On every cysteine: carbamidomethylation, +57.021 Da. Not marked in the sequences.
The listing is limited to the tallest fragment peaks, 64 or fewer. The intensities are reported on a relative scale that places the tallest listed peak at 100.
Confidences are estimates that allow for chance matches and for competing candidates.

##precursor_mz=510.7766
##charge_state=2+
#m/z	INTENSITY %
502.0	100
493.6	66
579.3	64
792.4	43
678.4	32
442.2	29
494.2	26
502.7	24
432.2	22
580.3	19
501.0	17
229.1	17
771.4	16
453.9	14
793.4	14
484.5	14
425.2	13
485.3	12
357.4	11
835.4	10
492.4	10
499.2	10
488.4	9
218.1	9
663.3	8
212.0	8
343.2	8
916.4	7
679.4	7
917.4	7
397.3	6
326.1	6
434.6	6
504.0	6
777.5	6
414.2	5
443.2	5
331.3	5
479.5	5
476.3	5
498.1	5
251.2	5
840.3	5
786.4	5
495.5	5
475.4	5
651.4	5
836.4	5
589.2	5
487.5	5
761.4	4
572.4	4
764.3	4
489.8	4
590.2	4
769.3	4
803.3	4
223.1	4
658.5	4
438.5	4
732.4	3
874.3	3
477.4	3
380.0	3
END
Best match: NNNVFTIAK
Match confidence: firm
Lower-ranked matches: nothing close
Mods: none
Chemical formula: C45H73N13O14
Theoretical neutral mass: 1019.5400 Da
Error: -1.3 ppm
Explained intensity: 57%
Backbone bonds with an ion: 8 of 8
Precursor neutral mass: 1019.539 Da
Annotated peaks:
m/z 502.0: precursor-H2O++
m/z 579.3: y5
m/z 792.4: y7
m/z 678.4: y6
m/z 442.2: b4
m/z 502.7: precursor-NH3++
m/z 432.2: y4
m/z 580.3: y5 13C
m/z 229.1: b2
m/z 453.9: y8++
m/z 793.4: y7 13C
m/z 425.2: b4-NH3
m/z 218.1: y2
m/z 212.0: b2-NH3
m/z 343.2: b3
m/z 679.4: y6 13C
m/z 326.1: b3-NH3
m/z 443.2: b4 13C
m/z 331.3: y3
m/z 786.4: b7-NH3
m/z 589.2: b5
m/z 803.3: b7
m/z 874.3: b8

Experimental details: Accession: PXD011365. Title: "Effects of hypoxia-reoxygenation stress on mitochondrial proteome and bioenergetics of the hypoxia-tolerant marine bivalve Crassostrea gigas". Biological source: Magallana gigas. Experimental condition: material: gill mitochondria; extract: phosphoprotein-enriched mitochondrial proteins. Enzymatic digestion was performed using trypsin. Fragments were measured at unit resolution, so match them within 0.5 m/z.